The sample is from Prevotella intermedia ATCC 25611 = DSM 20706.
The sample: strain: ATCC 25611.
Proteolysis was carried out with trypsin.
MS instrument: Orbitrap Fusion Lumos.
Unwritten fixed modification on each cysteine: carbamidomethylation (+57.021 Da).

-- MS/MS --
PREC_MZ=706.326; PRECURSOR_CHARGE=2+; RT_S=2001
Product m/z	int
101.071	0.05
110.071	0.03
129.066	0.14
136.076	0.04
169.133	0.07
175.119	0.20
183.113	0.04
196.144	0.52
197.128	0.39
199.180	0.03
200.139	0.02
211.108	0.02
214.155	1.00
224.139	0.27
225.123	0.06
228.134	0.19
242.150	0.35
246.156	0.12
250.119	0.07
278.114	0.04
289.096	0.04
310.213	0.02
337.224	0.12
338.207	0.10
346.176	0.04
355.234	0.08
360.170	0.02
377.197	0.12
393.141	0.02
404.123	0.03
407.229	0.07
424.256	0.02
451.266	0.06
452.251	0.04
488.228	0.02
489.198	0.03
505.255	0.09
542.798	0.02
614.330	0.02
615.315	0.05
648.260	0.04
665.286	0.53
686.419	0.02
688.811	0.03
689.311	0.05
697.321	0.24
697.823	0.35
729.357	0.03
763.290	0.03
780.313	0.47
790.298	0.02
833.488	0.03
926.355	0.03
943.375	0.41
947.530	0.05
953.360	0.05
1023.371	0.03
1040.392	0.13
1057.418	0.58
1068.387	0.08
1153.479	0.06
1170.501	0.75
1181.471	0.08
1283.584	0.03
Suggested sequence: QILNYDCQMAR
ID confidence: moderate, 75%
Lower-ranked matches: QIINYDCQMAR - very weak, 20%
Leucine and isoleucine cannot be told apart here.
Explained peaks (best match):
175.119	y1
246.156	y2
377.197	y3
505.255	y4
665.286	y5
780.313	y6
943.375	y7
1057.418	y8
1170.501	y9
1283.584	y10
242.150	b2
355.234	b3
360.170	y3-NH3
488.228	y4-NH3
648.260	y5-NH3
763.290	y6-NH3
926.355	y7-NH3
1040.392	y8-NH3
1153.479	y9-NH3
224.139	b2-H2O
225.123	b2-NH3
337.224	b3-H2O
338.207	b3-NH3
451.266	b4-H2O
452.251	b4-NH3
614.330	b5-H2O
615.315	b5-NH3
729.357	b6-H2O
101.071	a1
214.155	a2
697.321	prec-H2O(2+)
200.139	LN-CO internal
228.134	LN internal
250.119	NY-CO internal
278.114	NY internal
289.096	CQ internal
393.141	NYD internal
404.123	DCQ internal
136.076	immonium Y
697.823	prec-H2O(2+) M+1